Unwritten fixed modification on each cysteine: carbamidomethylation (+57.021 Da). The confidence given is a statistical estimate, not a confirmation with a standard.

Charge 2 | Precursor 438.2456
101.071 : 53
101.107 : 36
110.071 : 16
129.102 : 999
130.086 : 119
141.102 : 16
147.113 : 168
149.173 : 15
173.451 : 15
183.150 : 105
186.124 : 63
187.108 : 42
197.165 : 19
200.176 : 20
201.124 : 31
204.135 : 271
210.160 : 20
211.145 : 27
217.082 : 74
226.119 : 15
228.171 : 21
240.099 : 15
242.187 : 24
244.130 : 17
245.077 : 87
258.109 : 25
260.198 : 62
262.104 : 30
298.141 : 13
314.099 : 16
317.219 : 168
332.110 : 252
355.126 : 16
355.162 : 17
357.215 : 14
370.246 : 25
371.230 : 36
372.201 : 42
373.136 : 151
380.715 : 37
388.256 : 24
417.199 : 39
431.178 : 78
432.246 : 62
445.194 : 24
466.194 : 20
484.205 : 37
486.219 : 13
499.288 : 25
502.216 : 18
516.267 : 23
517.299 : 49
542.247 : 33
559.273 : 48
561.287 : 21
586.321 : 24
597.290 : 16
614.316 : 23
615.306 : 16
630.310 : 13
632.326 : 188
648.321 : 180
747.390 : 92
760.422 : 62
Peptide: KVSEDIGK
Estimated probability: 99%
PTMs: none
Molecular formula: C37H66N10O14
Theoretical neutral mass: 874.4760 Da
Mass error: +0.7 ppm
Cleavages seen: 7 of 7
Protein: 3-hydroxyacyl-CoA dehydrogenase, NAD binding domain protein (hbd, D5RAC0)
Stretches of unproven order: none
Peak annotations: 101.107 (a1); 129.102 (y1-H2O); 130.086 (y1-NH3); 147.113 (y1); 186.124 (y2-H2O); 187.108 (y2-NH3); 200.176 (a2); 204.135 (y2); 210.160 (b2-H2O); 211.145 (b2-NH3); 228.171 (b2); 314.099 (int SED-H2O); 317.219 (y3); 332.110 (int SED); 431.178 (int VSED); 432.246 (y4); 445.194 (int SEDI); 542.247 (b5-NH3); 559.273 (b5); 561.287 (y5); 630.310 (y6-H2O); 648.321 (y6); 747.390 (y7)

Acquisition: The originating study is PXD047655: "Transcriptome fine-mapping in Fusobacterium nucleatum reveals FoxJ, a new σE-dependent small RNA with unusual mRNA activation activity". The sample was sourced from Fusobacterium nucleatum subsp. nucleatum ATCC 23726. Peptides were produced with trypsin as the protease. Instrument: Orbitrap Fusion; fragmentation: HCD.